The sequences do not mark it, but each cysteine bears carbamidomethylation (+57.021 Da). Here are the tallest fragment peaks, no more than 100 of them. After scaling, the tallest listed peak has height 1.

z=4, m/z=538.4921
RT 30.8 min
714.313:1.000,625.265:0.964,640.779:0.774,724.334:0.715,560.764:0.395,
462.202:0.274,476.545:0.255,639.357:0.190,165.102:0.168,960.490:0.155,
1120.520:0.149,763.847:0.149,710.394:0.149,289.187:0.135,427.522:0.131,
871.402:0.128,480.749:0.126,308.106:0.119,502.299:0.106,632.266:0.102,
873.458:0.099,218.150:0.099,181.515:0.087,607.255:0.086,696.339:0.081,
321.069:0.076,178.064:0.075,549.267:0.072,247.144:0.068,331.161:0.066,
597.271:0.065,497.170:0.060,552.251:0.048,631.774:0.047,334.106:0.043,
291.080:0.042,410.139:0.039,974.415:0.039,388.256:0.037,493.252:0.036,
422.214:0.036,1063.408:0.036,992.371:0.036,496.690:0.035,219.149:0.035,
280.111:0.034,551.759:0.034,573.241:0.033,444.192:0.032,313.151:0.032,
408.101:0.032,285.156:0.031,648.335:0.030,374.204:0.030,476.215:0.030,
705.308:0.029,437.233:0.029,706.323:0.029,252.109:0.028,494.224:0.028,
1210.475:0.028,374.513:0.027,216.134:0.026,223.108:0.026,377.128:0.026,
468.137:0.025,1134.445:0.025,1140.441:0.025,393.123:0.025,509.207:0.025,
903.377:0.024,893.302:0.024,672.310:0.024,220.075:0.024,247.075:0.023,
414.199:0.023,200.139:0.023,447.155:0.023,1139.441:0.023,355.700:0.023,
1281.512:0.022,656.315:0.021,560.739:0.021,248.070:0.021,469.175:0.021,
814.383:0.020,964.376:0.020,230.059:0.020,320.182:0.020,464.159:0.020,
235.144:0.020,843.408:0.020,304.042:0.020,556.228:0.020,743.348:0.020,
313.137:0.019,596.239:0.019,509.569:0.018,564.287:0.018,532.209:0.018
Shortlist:
1. KSDMYVFCCSYAHNVAAK	almost certain
Modified residues: only the fixed ones | Formula: C93H139N25O28S3 | Calculated monoisotopic mass: 2149.9384 Da | Precursor error: +0.4 ppm | Protein: Guanosine nucleotide diphosphate dissociation inhibitor (CHLRE_09g388467v5, A8J146)
Matched peaks: y2 +AK 218.150, y3 +A 289.187, y4 +V 388.256, y5 +N 502.299, y6 +H 639.357, y6(2+) 320.182, y7 +A 710.394, y7(2+) 355.700, y8 +Y 873.458, y8(2+) 437.233, y9 +S 960.490, y9(2+) 480.749, y10 +C 1120.520, y10(2+) 560.764, y11(2+) +C 640.779, y11(3+) 427.522, y12(2+) +F 714.313, y12(3+) 476.545, y13(2+) +V 763.847, y13(3+) 509.569, b2 +KS 216.134, b3 +D 331.161, b4 +M 462.202, b5 +Y 625.265, b5(2+) 313.137, b6 +V 724.334, b7 +F 871.402, b9(2+) +CC 596.239, y2-H2O 200.139, y10-H2O(2+) 551.759, y10-NH3(2+) 552.251, y11-H2O(2+) 631.774, y11-NH3(2+) 632.266, y12-H2O(2+) 705.308, b3-H2O 313.151, b4-H2O 444.192, b5-H2O 607.255, b6-H2O 706.323, a5 597.271, a6 696.339, a7 843.408, int(VF-CO) 219.149, int(CS-CO) 220.075, int(CS-H2O) 230.059, int(DM) 247.075, int(VF) 247.144, int(CS) 248.070, int(HN) 252.109, int(FC-CO) 280.111, int(NVA) 285.156, int(FC) 308.106, int(CC) 321.069, int(SDM) 334.106, int(CCS) 408.101, int(DMY) 410.139, int(AHNV) 422.214, int(FCC) 468.137, int(SDMY) 497.170, int(DMYV) 509.207

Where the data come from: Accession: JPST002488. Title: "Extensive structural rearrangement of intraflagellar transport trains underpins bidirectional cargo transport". Material from Chlamydomonas reinhardtii was analysed. Experimental condition: strain: CC-4422 (dhc1b-3, mt+); genotype: dhc1b-3 temperature-sensitive dynein-2 heavy chain mutant; material: cilia; treatment: 34 °C for 10 hours, in situ DSSO cross-linking; medium: Tris-acetate-phosphate (TAP); extract: DSSO cross-linked peptides, size exclusion chromatography fraction; fraction: SEC C4. The protein sample was treated with trypsin for digestion. Which instrument? Orbitrap Eclipse.